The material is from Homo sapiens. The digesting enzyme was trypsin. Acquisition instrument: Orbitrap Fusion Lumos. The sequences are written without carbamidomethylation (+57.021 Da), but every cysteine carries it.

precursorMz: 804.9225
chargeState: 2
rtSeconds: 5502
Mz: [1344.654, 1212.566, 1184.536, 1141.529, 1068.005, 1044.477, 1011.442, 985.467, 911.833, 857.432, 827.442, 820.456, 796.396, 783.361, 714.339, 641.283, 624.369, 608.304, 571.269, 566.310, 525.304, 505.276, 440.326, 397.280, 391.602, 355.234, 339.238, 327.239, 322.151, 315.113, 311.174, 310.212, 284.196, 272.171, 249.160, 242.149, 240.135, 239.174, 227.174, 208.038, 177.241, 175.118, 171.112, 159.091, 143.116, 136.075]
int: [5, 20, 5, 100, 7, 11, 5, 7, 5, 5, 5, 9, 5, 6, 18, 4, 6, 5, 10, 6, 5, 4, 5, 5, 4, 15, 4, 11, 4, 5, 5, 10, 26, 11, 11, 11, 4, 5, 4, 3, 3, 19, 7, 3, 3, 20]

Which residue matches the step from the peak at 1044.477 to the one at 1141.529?
A residue mass of 97.053, that of proline (P), matches the observed gap of 97.052.

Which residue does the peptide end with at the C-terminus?
That is arginine (R).

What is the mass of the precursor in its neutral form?
Mass (neutral) 1607.830 Da, computed as (m/z − 1.00728) × 2.

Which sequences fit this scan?
GLLLAPGCLPSEEPR
Probability correct: 0.99

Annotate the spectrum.
143.116,a2+
171.112,b2+
175.118,y1+
227.174,int(LL)
272.171,y2+
284.196,b3+
315.113,int(PGC)
397.280,b4+
571.269,y10++
714.339,y6+
1044.477,y9+
1141.529,y10+
1212.566,y11+

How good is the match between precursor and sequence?
Error -2.3 ppm vs. calculated m/z 804.9243.

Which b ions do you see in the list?
b2, b3 and b4.